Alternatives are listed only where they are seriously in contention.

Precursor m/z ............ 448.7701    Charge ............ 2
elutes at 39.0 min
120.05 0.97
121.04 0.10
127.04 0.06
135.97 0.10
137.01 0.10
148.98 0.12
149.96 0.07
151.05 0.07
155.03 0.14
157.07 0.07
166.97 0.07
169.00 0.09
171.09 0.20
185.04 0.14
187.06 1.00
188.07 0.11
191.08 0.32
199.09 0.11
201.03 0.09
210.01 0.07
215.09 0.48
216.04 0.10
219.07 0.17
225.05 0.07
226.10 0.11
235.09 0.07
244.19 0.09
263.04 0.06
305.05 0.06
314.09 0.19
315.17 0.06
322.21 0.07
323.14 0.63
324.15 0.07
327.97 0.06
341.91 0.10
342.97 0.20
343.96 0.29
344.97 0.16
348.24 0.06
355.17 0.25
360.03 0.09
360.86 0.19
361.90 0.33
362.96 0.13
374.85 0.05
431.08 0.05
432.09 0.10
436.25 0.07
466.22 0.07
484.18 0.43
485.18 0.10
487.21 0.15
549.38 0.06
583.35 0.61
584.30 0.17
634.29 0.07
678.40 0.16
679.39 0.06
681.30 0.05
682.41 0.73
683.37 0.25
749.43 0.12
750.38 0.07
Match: FAEIIPAK[+8.0142] (99%)
Modified residues: a heavy SILAC label on K8 | Theoretical neutral mass: 895.5259 Da | Share of listed intensity explained: 19% | Taxon: Saccharomyces cerevisiae | Order taken from the database: none
Peak identities: 323.14 [y3] | 191.08 [a2] | 219.07 [b2] | 678.40 [y6] | 155.03 [y1] | 749.43 [y7] | 226.10 [y2] | 137.01 [y1-H2O] | 201.03 [b2-H2O] | 436.25 [y4] | 750.38 [y7 13C] | 348.24 [b3] | 679.39 [y6 13C] | 549.38 [y5]

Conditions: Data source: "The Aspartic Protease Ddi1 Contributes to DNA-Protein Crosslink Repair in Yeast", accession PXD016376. The analysed material came from Saccharomyces cerevisiae. Chromatin pellets in 8 M urea, reduced/alkylated, Benzonase plus LysC then trypsin digestion, C18 desalting; 50 cm C18 nano-LC (nLC1000) on Orbitrap Fusion, HCD/EThcD fragmentation, ion-trap MS/MS, SILAC quantification. Sample conditions: material: chromatin fraction. Cleavage enzyme: trypsin. Data were collected with HCD fragmentation on Orbitrap Fusion. Fragment m/z values are accurate only to about 0.5.